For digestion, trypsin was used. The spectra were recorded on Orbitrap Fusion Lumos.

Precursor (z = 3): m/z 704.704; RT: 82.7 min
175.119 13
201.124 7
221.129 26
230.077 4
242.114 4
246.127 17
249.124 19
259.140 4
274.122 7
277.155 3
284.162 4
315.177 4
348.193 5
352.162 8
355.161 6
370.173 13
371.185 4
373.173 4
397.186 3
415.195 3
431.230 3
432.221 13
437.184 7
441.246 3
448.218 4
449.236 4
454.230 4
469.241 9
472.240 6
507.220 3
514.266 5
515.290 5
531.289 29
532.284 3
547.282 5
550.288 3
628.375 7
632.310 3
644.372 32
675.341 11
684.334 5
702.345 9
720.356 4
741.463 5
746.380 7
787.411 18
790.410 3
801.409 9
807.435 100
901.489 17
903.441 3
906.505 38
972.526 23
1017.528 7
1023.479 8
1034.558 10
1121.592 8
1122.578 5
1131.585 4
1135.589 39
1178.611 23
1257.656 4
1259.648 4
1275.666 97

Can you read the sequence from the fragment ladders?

Given a precursor m/z of 704.704 and a charge of 3+, the neutral mass equals 2111.090 Da.

We read the y series from the C-terminus, starting from water plus a proton (19.018):
y1 175.119: +156.101 = R
y3 432.221: +257.102 = tentatively A + W, or C(+57.02) + P, or E + Q, order unknown
y4 531.289: +99.068 = V
y5 644.372: +113.083 = L/I
y6 807.435: +163.063 = Y
y7 906.505: +99.070 = V
y8 1034.558: +128.053 = Q
y9 1121.592: +87.034 = S
y10 1178.611: +57.019 = G
y11 1275.666: +97.055 = P
Gap between the last y ion and the whole peptide (MH+): 836.43 = a gap (residues unknown)

In the b series, reading runs from the N-terminus and begins at a proton (1.007):
b2 249.124: +248.117 = tentatively F + T, order unknown
b3 348.193: +99.069 = V
b4 449.236: +101.043 = T
b5 550.288: +101.052 = T

Between the cleavages of b 550.288 and y 1275.666, by the precursor mass: 287.15 = tentatively M + R, order unknown

Putting the steps together: (248.117 Da)VTT(287.15 Da)PGSQVYLV(257.102 Da)R. This is not a full sequence. Any L could be I.

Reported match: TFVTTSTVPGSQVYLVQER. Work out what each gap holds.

248.117 = TF (calculated 248.116)
287.15 = STV (calculated 287.148)
257.102 = QE (calculated 257.101)
Total: 2111.090 Da calculated, 2111.090 Da from the precursor.

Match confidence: very high
Identified fragments:
807.435 y6
1275.666 y11
906.505 y7
644.372 y5
531.289 y4
221.129 a2
1178.611 y10
249.124 b2
175.119 y1
370.173 internal PGSQ
432.221 y3
1034.558 y8
469.241 internal PGSQV
1121.592 y9
201.124 internal VT
1017.528 y8-NH3
348.193 b3
514.266 y4-NH3
720.356 b7-H2O
1257.656 y11-H2O
449.236 b4
242.114 internal PGS
790.410 y6-NH3
277.155 internal YL
415.195 y3-NH3
532.284 b5-H2O
550.288 b5
431.230 b4-H2O